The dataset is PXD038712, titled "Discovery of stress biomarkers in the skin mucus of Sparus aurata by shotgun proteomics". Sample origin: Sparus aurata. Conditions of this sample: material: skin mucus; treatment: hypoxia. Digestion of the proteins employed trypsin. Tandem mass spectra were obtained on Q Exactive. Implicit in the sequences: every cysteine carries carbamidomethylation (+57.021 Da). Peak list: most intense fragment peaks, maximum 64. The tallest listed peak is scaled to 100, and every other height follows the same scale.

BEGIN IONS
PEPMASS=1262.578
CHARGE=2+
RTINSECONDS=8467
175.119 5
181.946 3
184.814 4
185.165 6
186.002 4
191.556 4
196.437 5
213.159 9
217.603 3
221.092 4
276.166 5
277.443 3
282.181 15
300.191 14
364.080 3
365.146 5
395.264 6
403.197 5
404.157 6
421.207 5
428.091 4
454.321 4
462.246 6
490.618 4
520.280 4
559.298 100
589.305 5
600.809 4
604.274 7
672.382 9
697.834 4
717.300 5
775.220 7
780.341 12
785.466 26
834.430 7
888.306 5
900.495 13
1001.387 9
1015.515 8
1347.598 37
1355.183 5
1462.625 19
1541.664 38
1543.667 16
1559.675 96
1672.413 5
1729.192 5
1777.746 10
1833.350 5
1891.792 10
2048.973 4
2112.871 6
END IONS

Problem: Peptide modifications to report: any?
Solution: Yes, deamidation on N11.

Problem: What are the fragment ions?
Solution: 175.119 is y1; 276.166 is y2; 462.246 is y3; 559.298 is y4; 672.382 is y5; 785.466 is y6; 900.495 is y7; 1015.515 is y8; 1347.598 is y11; 1462.625 is y12; 1559.675 is y13; 780.341 is y13(2+); 1777.746 is y15; 1891.792 is y16; 213.159 is b2; 300.191 is b3; 834.430 is b8; 1541.664 is y13-H2O; 282.181 is b3-H2O; 395.264 is b4-H2O; 185.165 is a2; 221.092 is int(GY); 365.146 is int(YNS); 421.207 is int(SIGY)

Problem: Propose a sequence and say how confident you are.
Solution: IVSIGYNSMPN[+0.9840]GCDDDLLPWTR, firm, 99%

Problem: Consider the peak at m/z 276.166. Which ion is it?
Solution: That peak, m/z 276.166, is y2: the last 2 residues (TR), charge 1+.